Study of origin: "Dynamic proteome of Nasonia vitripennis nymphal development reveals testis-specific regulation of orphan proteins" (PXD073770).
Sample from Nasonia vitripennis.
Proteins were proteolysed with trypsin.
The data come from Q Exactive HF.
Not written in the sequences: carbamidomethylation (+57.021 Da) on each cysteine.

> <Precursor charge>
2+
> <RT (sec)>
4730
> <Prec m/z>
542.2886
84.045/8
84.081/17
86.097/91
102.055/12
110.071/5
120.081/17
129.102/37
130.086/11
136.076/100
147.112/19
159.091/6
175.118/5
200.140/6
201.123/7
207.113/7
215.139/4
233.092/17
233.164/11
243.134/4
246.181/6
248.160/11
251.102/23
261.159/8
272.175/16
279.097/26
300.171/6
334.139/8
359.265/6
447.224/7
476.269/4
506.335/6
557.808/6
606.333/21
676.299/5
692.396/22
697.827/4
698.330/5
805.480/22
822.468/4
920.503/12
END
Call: YDLGEFLVK
Confidence in the match: 0.99
Modified residues: none
Elemental formula: C52H78N10O15
Monoisotopic mass: 1082.5648 Da
Protein: NAD(P)-binding domain-containing protein (100113525, A0A7M7G0W5)
Residues: 175-183
Protein's organism: Nasonia vitripennis
Precursor neutral mass: 1082.563 Da
Stretches of unproven order: G4-E5
Identified fragments: 84.045 -> imm. E-H2O | 84.081 -> imm. K-NH3 | 86.097 -> imm. L/I | 102.055 -> imm. E | 120.081 -> imm. F | 129.102 -> y1-H2O | 130.086 -> y1-NH3 | 136.076 -> imm. Y | 147.112 -> y1 | 233.164 -> internal FL-CO | 246.181 -> y2 | 251.102 -> a2 | 261.159 -> internal FL | 279.097 -> b2 | 334.139 -> internal GEF | 359.265 -> y3 | 447.224 -> internal LGEF | 506.335 -> y4 | 692.396 -> y6 | 805.480 -> y7 | 920.503 -> y8